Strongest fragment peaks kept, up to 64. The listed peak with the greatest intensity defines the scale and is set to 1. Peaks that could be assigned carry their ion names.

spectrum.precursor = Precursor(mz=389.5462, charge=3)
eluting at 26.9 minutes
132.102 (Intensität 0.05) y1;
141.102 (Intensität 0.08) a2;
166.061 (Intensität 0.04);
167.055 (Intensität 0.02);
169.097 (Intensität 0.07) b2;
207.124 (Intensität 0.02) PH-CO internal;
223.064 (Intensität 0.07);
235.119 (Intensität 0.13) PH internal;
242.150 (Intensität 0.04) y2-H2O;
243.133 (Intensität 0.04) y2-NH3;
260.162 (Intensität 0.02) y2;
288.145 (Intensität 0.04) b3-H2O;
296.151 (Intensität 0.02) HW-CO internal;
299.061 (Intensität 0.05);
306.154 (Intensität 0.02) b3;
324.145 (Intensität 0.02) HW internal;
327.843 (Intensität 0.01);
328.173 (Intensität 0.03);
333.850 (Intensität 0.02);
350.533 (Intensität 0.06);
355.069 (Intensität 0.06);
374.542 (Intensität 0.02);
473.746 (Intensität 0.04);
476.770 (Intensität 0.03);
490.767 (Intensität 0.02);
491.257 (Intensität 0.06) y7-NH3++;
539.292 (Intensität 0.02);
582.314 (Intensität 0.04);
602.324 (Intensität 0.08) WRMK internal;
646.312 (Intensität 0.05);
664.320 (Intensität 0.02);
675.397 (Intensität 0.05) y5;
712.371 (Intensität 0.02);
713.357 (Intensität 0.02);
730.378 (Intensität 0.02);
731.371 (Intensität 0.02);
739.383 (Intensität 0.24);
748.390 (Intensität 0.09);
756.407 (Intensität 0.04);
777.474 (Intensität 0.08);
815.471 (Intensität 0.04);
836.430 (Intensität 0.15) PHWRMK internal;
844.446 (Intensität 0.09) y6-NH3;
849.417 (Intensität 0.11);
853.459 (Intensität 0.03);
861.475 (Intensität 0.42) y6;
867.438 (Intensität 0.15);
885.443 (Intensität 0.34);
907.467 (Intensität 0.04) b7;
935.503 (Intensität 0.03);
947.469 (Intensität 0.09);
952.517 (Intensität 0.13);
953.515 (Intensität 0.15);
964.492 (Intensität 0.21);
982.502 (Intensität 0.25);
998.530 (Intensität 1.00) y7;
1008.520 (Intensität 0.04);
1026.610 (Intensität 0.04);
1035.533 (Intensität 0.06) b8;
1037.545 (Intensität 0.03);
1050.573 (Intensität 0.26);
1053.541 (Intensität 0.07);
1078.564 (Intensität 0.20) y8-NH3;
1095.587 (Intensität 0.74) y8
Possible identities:
#1 APHWRMKQL (confident)
Mods: none; Chemical formula: C53H83N17O11S; Calculated mass: 1165.6179 Da; Intensity explained: 52%; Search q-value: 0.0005; Protein's organism: Homo sapiens; Neutral mass: 1165.617 Da

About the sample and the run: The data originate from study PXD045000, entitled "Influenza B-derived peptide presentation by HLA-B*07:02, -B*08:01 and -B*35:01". The sample derives from Homo sapiens. Conditions of this sample: strain: C1R.B*07:02; material: B-lymphoblastoid cells; genotype: transfected with HLA-B*07:02; treatment: uninfected; extract: HLA class I peptides immunopurified with W6/32 antibody; fraction: pool 7. Measurement was carried out with no protease digestion. Instrument: Q Exactive.